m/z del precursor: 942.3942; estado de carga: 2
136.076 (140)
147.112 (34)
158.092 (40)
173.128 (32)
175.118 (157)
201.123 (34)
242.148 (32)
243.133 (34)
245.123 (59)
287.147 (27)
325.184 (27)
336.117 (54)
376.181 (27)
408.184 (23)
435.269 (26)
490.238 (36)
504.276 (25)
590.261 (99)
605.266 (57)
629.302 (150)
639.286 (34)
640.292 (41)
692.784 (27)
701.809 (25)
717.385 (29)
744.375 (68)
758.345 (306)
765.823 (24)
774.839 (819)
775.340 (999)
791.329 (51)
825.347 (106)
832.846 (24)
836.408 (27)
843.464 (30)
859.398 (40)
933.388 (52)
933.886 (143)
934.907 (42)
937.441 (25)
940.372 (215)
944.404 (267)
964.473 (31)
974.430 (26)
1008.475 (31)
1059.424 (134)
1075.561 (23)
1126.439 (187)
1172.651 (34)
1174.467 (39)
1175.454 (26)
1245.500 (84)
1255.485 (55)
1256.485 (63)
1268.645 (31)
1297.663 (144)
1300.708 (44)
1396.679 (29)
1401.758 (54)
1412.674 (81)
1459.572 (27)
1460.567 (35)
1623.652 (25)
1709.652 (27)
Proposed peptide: YGDFRADDADEFGYSR - secure
Chemical formula: C82H110N22O30
Cleavages seen: 9 of 15
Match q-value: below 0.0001
Residues the ladder does not order: Y1-D3, F4-R5, A9-D10, F12-G13, Y14-S15
Annotation: 136.076 [imm(Y)] | 158.092 [y1-NH3] | 175.118 [y1] | 245.123 [y2-NH3] | 336.117 [b3] | 408.184 [y3-NH3] | 490.238 [int. DFRA] | 629.302 [y5] | 639.286 [b5] | 758.345 [y6] | 765.823 [y13-H2O++] | 774.839 [y13++] | 775.340 [y13++ 13C] | 825.347 [b7] | 933.388 [p-H2O++] | 933.886 [p-NH3++] | 940.372 [b8] | 944.404 [y8] | 1059.424 [y9] | 1126.439 [b10] | 1174.467 [y10] | 1245.500 [y11] | 1255.485 [b11] | 1256.485 [b11 13C] | 1459.572 [b13] | 1460.567 [b13 13C] | 1709.652 [b15]

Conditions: Organisms in this study: Homo sapiens and Mus musculus. Proteolytic enzyme: trypsin. Mass spectrometer used: Q Exactive.